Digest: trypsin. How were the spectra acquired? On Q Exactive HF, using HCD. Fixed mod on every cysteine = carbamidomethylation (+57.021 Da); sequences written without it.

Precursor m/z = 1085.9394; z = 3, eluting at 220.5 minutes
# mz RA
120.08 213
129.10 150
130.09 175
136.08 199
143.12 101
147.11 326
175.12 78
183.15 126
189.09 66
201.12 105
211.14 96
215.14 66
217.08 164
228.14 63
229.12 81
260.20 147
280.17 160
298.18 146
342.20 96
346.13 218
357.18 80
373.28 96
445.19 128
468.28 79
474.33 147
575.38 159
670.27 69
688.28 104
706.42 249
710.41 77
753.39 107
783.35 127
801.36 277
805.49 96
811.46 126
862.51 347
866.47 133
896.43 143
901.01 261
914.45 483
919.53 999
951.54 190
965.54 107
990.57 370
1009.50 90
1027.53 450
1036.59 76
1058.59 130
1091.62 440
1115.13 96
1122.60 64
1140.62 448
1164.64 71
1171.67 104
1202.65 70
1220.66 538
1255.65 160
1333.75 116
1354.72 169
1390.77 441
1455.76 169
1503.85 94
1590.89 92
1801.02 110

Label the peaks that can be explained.
129.10 is y1-H2O, 130.09 is y1-NH3, 147.11 is y1, 183.15 is int. PL-CO, 189.09 is a2, 201.12 is int. VT, 211.14 is int. PL, 215.14 is int. TL, 217.08 is b2, 228.14 is int. VQ, 229.12 is int. EV, 260.20 is y2, 280.17 is int. VTP-H2O, 298.18 is int. VTP, 342.20 is int. DLL, 346.13 is b3, 357.18 is int. EVQ, 373.28 is y3, 445.19 is b4, 468.28 is int. PLSLG, 474.33 is y4, 575.38 is y5, 670.27 is b6-H2O, 688.28 is b6, 706.42 is y6, 783.35 is b7-H2O, 801.36 is b7, 805.49 is y7, 862.51 is y8, 901.01 is y18^2, 914.45 is b8, 919.53 is y9, 951.54 is y19^2, 990.57 is y10, 1027.53 is b9, 1058.59 is y21^2, 1091.62 is y11, 1115.13 is y22^2, 1140.62 is b10, 1171.67 is y23^2, 1202.65 is y12-H2O, 1220.66 is y12, 1255.65 is b11, 1333.75 is y13, 1354.72 is b12, 1390.77 is y14, 1455.76 is b13, 1503.85 is y15, 1590.89 is y16, 1801.02 is y18

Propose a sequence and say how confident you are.
1. SEEVQDLLLLDVTPLSLGIETAGGVMTTLIK (0.99)

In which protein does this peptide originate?
Heat shock 70 kDa protein cognate 4 (BmHSC70-4, Q8N0P2), residues 385 to 415.

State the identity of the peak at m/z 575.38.
The ion observed at m/z 575.38 is y5. It represents the last 5 residues (TTLIK), charge 1+.

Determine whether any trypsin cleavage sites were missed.
The peptide contains none.

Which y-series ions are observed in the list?
y1, y2, y3, y4, y5, y6, y7, y8, y9, y10, y11, y12, y13, y14, y15, y16, y18, y19, y21, y22 and y23.